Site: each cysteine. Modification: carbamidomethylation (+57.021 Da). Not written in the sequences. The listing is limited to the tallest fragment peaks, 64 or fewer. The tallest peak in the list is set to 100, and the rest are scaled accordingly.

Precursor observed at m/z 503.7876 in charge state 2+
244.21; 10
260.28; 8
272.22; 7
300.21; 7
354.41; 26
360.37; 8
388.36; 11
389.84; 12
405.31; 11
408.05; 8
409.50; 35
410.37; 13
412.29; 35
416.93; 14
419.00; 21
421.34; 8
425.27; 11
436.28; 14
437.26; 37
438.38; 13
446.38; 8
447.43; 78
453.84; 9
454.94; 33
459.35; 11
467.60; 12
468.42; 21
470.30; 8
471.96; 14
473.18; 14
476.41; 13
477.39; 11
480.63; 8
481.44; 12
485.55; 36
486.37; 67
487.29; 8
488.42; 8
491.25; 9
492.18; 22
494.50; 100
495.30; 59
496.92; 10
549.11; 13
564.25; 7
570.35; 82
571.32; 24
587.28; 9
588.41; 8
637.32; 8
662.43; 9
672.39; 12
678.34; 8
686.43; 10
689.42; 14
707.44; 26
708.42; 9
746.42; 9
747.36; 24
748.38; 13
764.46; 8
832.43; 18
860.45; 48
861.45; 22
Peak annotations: 260.28 [y2 +LK], 473.18 [y4 +NV], 570.35 [y5 +P], 707.44 [y6 +H], 354.41 [y6^2], 447.43 [y8^2 +GE], 300.21 [b3 +IGE], 437.26 [b4 +H], 747.36 [b7 +PNV], 860.45 [b8 +L], 272.22 [a3], 494.50 [precursor-18^2], 438.38 [b4+i], 571.32 [y5+i], 708.42 [y6+i], 748.38 [b7+i], 861.45 [b8+i]
Likeliest peptide: IGEHPNVLK
Confidence in the match: 99%
Monoisotopic mass: 1005.5607 Da; Share of listed intensity explained: 43%; Precursor neutral mass: 1005.561 Da

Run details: Organism of origin: Magallana gigas. Conditions of this sample: material: gill mitochondria; extract: phosphoprotein-enriched mitochondrial proteins. Protease: trypsin. Fragment m/z values are accurate only to about 0.5.